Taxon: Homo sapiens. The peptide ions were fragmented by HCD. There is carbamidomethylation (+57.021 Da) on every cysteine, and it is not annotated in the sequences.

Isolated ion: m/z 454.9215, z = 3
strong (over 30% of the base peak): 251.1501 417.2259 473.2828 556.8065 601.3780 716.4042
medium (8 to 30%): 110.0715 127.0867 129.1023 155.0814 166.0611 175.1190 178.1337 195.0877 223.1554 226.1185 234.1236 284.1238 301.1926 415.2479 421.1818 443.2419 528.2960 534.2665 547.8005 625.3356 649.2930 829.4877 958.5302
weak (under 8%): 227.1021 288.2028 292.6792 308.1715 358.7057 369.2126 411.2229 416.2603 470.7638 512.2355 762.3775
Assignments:
- y1+, 175.1190
- y2+, 288.2028
- y3+, 416.2603
- y4+, 473.2828
- y5+, 601.3780
- y5++, 301.1926
- y6+, 716.4042
- y6++, 358.7057
- y7+, 829.4877
- y7++, 415.2479
- y8+, 958.5302
- y9++, 528.2960
- y10++, 556.8065
- y11++, 625.3356
- y11+++, 417.2259
- b2+, 251.1501
- b3+, 308.1715
- b5+, 534.2665
- b7+, 762.3775
- y5-NH3++, 292.6792
- y8-H2O++, 470.7638
- y10-H2O++, 547.8005
- a2+, 223.1554
- int. GP-CO, 127.0867
- int. GP, 155.0814
- int. HG, 195.0877
- int. PE, 227.1021
- int. GPE, 284.1238
- int. HGPE, 421.1818
- imm(H), 110.0715
What it could be:
1) LHGPELDKGQLR (0.99)
Modified residues: none
Monoisotopic mass: 1361.7415 Da
Precursor mass error: +0.8 ppm
Explained intensity: 82%
Backbone bonds with an ion: 11 of 11
Species: Homo sapiens
Neutral mass: 1361.743 Da
Order not shown by the fragments: none